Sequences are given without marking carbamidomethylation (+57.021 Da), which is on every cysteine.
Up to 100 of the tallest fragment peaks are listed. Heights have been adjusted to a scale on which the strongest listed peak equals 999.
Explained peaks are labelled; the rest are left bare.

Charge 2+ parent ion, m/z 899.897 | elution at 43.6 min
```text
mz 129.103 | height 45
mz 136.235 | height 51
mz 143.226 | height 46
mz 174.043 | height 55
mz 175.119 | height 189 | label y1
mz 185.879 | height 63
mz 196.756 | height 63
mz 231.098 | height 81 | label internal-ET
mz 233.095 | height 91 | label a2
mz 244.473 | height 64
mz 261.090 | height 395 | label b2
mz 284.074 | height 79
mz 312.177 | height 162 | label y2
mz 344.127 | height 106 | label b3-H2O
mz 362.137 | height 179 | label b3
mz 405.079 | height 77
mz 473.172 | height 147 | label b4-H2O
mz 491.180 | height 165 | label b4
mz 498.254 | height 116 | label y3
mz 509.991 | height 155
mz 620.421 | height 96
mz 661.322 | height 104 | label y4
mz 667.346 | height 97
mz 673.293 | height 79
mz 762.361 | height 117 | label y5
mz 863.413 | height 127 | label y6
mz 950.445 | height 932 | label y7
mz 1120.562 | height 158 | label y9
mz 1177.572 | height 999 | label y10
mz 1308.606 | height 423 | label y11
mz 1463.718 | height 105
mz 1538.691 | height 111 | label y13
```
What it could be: {"METEMGGISTTYWHR": "very high, 99%"}
Molecular formula: C77H115N21O25S2
Monoisotopic mass: 1797.7814 Da
Bond coverage: 12 of 14
Species: Homo sapiens
Neutral mass: 1797.779 Da

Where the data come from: This one is from Homo sapiens. Fragmentation | HCD.